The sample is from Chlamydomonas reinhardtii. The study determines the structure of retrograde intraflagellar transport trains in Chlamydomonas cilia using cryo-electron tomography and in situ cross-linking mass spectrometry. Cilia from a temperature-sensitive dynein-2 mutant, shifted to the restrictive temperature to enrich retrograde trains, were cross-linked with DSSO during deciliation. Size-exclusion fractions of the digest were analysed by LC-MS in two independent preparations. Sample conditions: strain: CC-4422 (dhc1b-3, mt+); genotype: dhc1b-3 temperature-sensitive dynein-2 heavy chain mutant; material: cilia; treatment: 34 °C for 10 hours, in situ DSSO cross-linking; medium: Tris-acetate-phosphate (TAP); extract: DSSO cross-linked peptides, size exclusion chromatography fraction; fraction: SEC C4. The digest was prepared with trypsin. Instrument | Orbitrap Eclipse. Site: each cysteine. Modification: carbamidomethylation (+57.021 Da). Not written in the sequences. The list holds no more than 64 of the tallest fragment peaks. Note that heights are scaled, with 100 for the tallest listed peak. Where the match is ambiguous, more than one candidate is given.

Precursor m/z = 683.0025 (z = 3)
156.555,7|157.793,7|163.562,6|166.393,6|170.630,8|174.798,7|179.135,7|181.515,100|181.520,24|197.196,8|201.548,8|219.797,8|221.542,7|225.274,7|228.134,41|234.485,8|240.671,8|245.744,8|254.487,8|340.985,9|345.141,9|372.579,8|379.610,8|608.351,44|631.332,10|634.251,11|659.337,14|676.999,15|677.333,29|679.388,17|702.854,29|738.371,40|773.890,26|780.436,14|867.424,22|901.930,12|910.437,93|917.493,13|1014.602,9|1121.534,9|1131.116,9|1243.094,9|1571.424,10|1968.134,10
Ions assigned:
- y_20++, 910.437
- y_6+, 608.351
- b_2+, 228.134
- y_16++, 738.371
- y_15++, 702.854
- precursor-NH3+++, 677.333
- y_17++, 773.890
- y_7+, 679.388
- precursor-H2O+++, 676.999
- y_14++, 659.337
- y_8+, 780.436
- y_9+, 917.493
- y_20-NH3++, 901.930
- int(SGEA), 345.141
First choice: VQSGEAASGSGQAHTAPPAPAR
Posterior probability: 90%
Could also be: n/a
Formula: C84H135N29O31
Calculated monoisotopic mass: 2045.9879 Da
Explained intensity: 52%
Bond coverage: 9 of 21
Observed mass: 2045.986 Da
Residues the ladder does not order: V1-Q2, S3-E5, G9-A13, P17-R22